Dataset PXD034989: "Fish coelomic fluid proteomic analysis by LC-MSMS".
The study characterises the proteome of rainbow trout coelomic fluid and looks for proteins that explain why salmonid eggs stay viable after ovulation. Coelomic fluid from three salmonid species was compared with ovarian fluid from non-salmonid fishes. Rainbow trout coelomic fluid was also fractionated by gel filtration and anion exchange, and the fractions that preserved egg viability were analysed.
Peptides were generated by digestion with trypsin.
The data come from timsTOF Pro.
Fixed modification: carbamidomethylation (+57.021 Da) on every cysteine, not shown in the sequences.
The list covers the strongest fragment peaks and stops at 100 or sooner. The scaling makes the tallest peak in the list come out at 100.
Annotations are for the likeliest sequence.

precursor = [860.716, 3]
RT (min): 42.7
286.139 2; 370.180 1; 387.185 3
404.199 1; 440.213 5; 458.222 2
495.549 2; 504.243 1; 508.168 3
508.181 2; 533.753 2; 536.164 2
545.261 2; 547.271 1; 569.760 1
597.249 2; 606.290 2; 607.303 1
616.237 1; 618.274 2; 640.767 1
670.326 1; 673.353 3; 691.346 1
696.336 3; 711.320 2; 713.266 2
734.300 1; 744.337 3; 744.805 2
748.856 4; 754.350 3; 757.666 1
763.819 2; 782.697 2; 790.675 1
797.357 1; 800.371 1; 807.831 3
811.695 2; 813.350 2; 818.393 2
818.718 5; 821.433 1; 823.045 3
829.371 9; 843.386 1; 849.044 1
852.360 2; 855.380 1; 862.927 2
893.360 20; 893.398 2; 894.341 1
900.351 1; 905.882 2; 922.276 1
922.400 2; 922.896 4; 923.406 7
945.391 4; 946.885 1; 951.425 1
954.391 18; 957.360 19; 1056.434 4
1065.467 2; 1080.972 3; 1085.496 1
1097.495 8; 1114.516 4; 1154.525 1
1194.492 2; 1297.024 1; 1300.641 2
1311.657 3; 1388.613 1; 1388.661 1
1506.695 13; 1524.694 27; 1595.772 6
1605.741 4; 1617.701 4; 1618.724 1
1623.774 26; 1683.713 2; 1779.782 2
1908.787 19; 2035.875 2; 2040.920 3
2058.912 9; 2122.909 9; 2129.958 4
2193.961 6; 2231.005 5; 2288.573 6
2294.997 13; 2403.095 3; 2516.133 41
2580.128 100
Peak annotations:
m/z 713.266: y5
m/z 957.360: y7
m/z 1056.434: y8
m/z 597.249: y9 2+
m/z 640.767: y10 2+
m/z 905.882: y15 2+
m/z 954.391: y16 2+
m/z 2035.875: y17
m/z 2122.909: y18
m/z 2193.961: y19
m/z 1097.495: y19 2+
m/z 2294.997: y20
m/z 286.139: b3
m/z 387.185: b4
m/z 458.222: b5
m/z 545.261: b6
m/z 673.353: b7
m/z 1114.516: b12
m/z 1300.641: b13
m/z 1524.694: b15
m/z 1623.774: b16
m/z 893.360: y7-CH4SO
m/z 1617.701: y14-CH4SO
m/z 922.400: y16-CH4SO 2+
m/z 945.391: y16-H2O 2+
m/z 2058.912: y18-CH4SO
m/z 2129.958: y19-CH4SO
m/z 2231.005: y20-CH4SO
m/z 440.213: b5-H2O
m/z 1506.695: b15-H2O
m/z 754.350: b15-NH3 2+
m/z 1605.741: b16-H2O
m/z 1595.772: a16
m/z 2580.128: precursor
m/z 536.164: internal PM[Oxidation]CM
m/z 922.896: y16-CH4SO 2+ isotope
m/z 923.406: y16-CH4SO 2+ 2nd isotope
Assignment: DGITASKPEGTGWSHVPM[Oxidation]CMQM[Oxidation]K, uncertain, 50% or DGITASKPEGTGWSHVPM[Oxidation]CM[Oxidation]QMK, uncertain, 40% or DGITASKPEGTGWSHVPMCM[Oxidation]QM[Oxidation]K, outside chance, 5%
The peaks do not settle the modification site.
Measured neutral mass: 2579.126 Da